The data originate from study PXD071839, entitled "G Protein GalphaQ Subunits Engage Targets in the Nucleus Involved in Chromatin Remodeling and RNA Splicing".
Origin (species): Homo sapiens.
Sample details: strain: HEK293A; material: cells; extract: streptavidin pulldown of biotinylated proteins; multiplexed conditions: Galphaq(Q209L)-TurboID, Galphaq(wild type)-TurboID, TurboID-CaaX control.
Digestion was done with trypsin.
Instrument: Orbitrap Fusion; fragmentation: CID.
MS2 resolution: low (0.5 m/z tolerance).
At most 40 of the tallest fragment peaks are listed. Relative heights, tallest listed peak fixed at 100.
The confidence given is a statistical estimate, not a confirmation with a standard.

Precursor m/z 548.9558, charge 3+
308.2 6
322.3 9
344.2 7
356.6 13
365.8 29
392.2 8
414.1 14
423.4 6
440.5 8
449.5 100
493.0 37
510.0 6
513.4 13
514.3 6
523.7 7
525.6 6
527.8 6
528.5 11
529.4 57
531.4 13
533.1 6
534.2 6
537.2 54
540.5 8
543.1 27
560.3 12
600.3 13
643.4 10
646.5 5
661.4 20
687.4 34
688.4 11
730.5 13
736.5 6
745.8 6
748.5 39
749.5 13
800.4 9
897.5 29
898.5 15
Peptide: [TMTpro]-SPATSPISSNSHR
Posterior probability: 0.99
Alternative assignments: none close
Modified residues: a TMTpro tag on the N-terminus; Error: -5.8 ppm; Explained intensity: 58%; Backbone bonds with an ion: 8 of 12; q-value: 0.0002; Taxon: Homo sapiens; Order not shown by the fragments: P2-A3, N10-R13
Annotated peaks: y8²⁺ at 449.5 | b5 at 748.5 | y9²⁺ at 493.0 | y6 at 687.4 | y8 at 897.5 | b4 at 661.4 | y8 M+1 at 898.5 | b5 M+1 at 749.5 | y4 at 513.4 | b5-H2O at 730.5 | y5 at 600.3 | b3 at 560.3 | y6 M+1 at 688.4 | b4-H2O at 643.4 | y7 at 800.4 | b1 at 392.2 | y8-H2O²⁺ at 440.5 | y6²⁺ at 344.2 | b6²⁺ at 423.4 | y4 M+1 at 514.3